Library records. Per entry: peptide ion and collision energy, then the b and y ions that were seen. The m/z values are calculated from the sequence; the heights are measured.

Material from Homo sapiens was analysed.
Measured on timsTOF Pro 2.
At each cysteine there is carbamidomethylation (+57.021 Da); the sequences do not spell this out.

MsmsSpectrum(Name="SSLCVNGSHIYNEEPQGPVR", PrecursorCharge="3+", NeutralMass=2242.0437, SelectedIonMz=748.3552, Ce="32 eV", masses=[327.190,428.262,448.186,456.233,556.320,594.786,653.373,661.297,782.416,791.884,795.846,848.906,898.440,911.458,936.913,978.455,1025.501,1034.997,1055.494,1188.564,1218.557,1461.643], heights=[61,68,77,84,59,71,98,37,61,67,100,74,69,28,67,77,32,85,50,20,38,36], label=["y6^2","y4","b4","y8^2","y5","y10^2","y6","b6","y7","y14^2","b14^2","y15^2","y16^2","y8","b17^2","y17^2","y9","y18^2","b10","y10","b11","b13"])

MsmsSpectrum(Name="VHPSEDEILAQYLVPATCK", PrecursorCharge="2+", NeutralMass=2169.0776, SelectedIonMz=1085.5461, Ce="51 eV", masses=[408.191,576.281,665.289,675.349,788.433,907.416,1079.555,1091.537,1150.593,1495.743], heights=[71,94,70,100,55,79,54,33,25,18], label=["y3","y5","b6","y6","y7","b8","y9","b10","y10","b13"])

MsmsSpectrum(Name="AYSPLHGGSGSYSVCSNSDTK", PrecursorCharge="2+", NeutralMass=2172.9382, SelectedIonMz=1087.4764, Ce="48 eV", masses=[651.294,811.325,870.410,927.432,1505.617], heights=[60,92,98,100,43], label=["y6","y7","b9","b10","y15"])

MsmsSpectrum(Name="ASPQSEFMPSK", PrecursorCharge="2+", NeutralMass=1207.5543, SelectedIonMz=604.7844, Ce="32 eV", masses=[331.198,609.307,747.331,825.381,953.440,1050.492], heights=[100,72,57,75,52,81], label=["y3","y5","b7","y7","y8","y9"])